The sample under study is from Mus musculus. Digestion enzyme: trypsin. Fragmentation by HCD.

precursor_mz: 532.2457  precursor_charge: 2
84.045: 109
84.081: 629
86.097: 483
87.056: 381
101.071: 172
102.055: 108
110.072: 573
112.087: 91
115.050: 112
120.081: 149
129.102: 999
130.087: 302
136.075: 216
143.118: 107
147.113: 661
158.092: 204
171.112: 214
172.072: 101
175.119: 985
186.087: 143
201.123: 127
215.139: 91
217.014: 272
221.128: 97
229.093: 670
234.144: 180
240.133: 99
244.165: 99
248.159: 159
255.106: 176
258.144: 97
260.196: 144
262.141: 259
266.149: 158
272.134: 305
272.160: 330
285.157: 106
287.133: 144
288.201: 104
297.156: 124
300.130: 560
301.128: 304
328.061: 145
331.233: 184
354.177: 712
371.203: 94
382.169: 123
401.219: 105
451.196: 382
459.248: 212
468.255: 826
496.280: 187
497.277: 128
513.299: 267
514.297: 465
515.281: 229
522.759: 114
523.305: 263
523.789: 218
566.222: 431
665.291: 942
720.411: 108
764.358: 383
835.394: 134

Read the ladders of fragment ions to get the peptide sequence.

With m/z 532.2457 and charge 2+, the precursor has a neutral mass of 1062.477 Da.

y ladder as read from the C-terminus, with water plus a proton (19.018) as the base:
y1 147.113: +128.095 = K
y2 234.144: +87.031 = S
y4 451.196: +217.052 = tentatively C(+57.02) + G, order unknown
y5 566.222: +115.026 = D
y6 665.291: +99.069 = V
y7 764.358: +99.067 = V
y8 835.394: +71.036 = A
From the final y ion to the full peptide (MH+): 228.09 = tentatively M + P, or N + N, order unknown

b ladder, starting at 1.007 for a proton, read from the N-terminus:
b ion 115.050: +114.043 = possibly N, or G + G
b ion 229.093: +114.043 = N
b ion 300.130: +71.037 = A

Partial sequence: <gap 114.043>NAVVD<gap 217.052>SK.

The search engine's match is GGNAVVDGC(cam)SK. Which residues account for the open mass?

- GG: calculated 114.043, observed 114.043
- GC(cam): calculated 217.052, observed 217.052
Peptide mass: 1062.476 Da (calculated).

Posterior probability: 99%
Explained peaks: imm(K-17) at 84.08, a2 at 87.06, b2 at 115.05, y1-18 at 129.10, y1-17 at 130.09, y1 at 147.11, b3 at 229.09, y2 at 234.14, a4 at 272.13, NAV internal at 285.16, b4 at 300.13, b5-17 at 382.17, y4 at 451.20, y5 at 566.22, y6 at 665.29, y7 at 764.36, y8 at 835.39